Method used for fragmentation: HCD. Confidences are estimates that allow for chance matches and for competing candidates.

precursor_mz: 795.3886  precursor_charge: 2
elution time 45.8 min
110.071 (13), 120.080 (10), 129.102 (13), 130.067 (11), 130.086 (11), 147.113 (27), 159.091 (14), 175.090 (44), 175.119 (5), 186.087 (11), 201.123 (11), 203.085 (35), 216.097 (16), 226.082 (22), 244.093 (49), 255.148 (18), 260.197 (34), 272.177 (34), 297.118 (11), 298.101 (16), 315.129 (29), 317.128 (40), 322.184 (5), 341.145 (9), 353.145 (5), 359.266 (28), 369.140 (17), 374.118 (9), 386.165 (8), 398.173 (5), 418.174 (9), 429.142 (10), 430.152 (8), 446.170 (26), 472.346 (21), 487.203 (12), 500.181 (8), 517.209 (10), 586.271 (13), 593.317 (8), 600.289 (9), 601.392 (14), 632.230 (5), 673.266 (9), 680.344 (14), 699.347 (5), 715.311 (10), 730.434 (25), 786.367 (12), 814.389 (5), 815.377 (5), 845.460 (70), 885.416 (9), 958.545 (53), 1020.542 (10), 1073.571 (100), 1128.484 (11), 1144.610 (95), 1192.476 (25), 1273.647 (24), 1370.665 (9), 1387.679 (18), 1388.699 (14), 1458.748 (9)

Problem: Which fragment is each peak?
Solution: 129.10 y(1)-H2O+, 130.09 y(1)-NH3+, 147.11 y(1)+, 175.09 a(2)+, 186.09 internal AN, 203.09 b(2)+, 216.10 internal NE-CO, 226.08 internal NE-H2O, 244.09 internal NE, 260.20 y(2)+, 297.12 internal ANE-H2O, 315.13 internal ANE, 317.13 b(3)+, 359.27 y(3)+, 374.12 internal DEE, 386.17 internal ANEA, 418.17 a(4)+, 429.14 b(4)-NH3+, 446.17 b(4)+, 472.35 y(4)+, 487.20 internal LDEE, 500.18 b(5)-NH3+, 517.21 b(5)+, 601.39 y(5)+, 632.23 b(6)+, 730.43 y(6)+, 845.46 y(7)+, 958.55 y(8)+, 1073.57 y(9)+, 1144.61 y(10)+, 1273.65 y(11)+, 1370.67 y(12)-NH3+

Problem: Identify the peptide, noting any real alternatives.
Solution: MANEADLDEELVIK
P(correct): 99%

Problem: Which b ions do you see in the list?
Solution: b2, b3, b4, b5 and b6.

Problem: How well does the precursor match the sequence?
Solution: Using the theoretical m/z of 795.3900, one obtains an error of -1.8 ppm.

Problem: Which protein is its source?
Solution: Translation initiation factor eIF2B subunit gamma (EIF2B3, Q9NR50), residues 170 to 183.

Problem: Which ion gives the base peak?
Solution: The ion y(9)+ gives the peak at m/z 1073.571; it corresponds to the last 9 residues (DLDEELVIK), charge 1+.